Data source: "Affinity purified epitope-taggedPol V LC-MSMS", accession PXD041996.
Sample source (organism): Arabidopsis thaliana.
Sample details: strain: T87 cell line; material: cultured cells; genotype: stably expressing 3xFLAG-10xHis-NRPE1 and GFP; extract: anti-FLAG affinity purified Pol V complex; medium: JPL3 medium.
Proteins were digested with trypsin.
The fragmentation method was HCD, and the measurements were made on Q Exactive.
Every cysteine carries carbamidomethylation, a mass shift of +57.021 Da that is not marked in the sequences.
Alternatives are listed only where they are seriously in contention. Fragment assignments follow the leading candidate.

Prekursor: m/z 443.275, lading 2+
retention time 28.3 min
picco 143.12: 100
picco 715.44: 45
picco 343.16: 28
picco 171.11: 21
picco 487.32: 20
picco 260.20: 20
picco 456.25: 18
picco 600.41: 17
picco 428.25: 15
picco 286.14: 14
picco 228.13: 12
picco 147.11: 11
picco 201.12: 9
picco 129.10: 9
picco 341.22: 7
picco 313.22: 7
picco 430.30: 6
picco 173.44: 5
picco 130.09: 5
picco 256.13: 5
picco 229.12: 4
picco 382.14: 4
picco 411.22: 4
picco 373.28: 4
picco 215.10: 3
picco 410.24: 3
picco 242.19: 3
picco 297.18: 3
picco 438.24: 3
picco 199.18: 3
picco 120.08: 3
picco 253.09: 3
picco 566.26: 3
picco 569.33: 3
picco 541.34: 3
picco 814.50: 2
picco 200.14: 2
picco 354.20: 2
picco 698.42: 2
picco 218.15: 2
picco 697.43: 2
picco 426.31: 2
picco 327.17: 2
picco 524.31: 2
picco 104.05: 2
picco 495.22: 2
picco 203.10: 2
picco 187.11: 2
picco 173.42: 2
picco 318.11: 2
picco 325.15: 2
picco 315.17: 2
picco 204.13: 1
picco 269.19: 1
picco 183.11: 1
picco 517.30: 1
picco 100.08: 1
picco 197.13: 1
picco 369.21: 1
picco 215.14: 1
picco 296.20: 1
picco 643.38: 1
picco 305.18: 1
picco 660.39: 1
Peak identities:
| m/z | ion |
|---|---|
| 129.10 | y1-H2O |
| 130.09 | y1-NH3 |
| 143.12 | a2 |
| 147.11 | y1 |
| 171.11 | b2 |
| 187.11 | internal VD-CO |
| 201.12 | internal DL-CO |
| 215.10 | internal VD |
| 228.13 | internal LGG |
| 229.12 | internal DL |
| 242.19 | y2-H2O |
| 260.20 | y2 |
| 286.14 | b3 |
| 341.22 | internal LGGL |
| 343.16 | internal DLGG |
| 373.28 | y3 |
| 428.25 | a5 |
| 430.30 | y4 |
| 438.24 | b5-H2O |
| 456.25 | b5 |
| 487.32 | y5 |
| 600.41 | y6 |
| 697.43 | y7-H2O |
| 715.44 | y7 |
| 814.50 | y8 |
Call: AVDLGGLLK (prob. 99%)
Formula: C40H72N10O12; Intensity explained: 81%; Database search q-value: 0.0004; Neutral mass: 884.535 Da; Stretches of unproven order: none